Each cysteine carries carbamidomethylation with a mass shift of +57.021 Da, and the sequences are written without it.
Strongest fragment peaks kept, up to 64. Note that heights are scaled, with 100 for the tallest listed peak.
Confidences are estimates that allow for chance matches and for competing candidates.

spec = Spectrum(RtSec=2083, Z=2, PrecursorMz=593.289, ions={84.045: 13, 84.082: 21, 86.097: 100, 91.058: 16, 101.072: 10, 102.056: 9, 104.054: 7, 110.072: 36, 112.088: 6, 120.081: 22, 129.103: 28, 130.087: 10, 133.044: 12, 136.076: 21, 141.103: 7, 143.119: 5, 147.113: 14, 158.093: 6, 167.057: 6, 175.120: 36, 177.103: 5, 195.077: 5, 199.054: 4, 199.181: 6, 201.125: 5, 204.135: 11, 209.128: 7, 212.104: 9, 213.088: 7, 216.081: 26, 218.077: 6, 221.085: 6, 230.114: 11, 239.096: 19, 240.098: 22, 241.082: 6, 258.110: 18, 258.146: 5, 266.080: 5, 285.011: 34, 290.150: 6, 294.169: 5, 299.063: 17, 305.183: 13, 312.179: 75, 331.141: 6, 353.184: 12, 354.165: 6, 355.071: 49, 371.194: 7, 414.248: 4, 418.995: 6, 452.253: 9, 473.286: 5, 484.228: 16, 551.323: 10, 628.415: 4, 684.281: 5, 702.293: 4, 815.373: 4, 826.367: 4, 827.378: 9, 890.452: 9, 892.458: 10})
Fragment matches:
| m/z | ion |
|---|---|
| 86.10 | imm. L/I |
| 312.18 | y2+ |
| 110.07 | imm. H |
| 175.12 | y1+ |
| 240.10 | b2-H2O+ |
| 258.11 | b2+ |
| 484.23 | y4+ |
| 84.05 | imm. E-H2O |
| 353.18 | b3-H2O+ |
| 230.11 | a2+ |
| 101.07 | a1+ |
| 102.06 | imm. E |
| 371.19 | b3+ |
| 158.09 | y1-NH3+ |
| 354.17 | b3-NH3+ |
| 241.08 | b2-NH3+ |
| 112.09 | imm. R-NH3 |
| 684.28 | y5-H2O+ |
| 294.17 | y2-H2O+ |
| 702.29 | y5+ |
Match: QEIIW[Dioxidation]GDHR
Conf.: fairly high
Other possibilities: none
Calculated mass: 1184.5574 Da | Matched intensity: 45% | Precursor neutral mass: 1184.563 Da

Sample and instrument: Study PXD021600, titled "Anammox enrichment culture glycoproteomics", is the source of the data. The study covers Candidatus Kuenenia stuttgartensis and Candidatus Brocadia sapporoensis. The study characterises the surface-layer protein glycosylation of anammox bacteria, mainly Ca. Kuenenia stuttgartiensis, using a new untargeted glycoproteomics approach that bins glycan masses from high-resolution shotgun proteomics data. Enrichment culture biomass and a gel-isolated putative surface-layer protein of Ca. Brocadia sapporoensis were analysed. Experimental condition: material: enrichment culture biomass. The protein sample was treated with trypsin for digestion. The peptide ions were fragmented by HCD; the mass spectrometer was Q Exactive.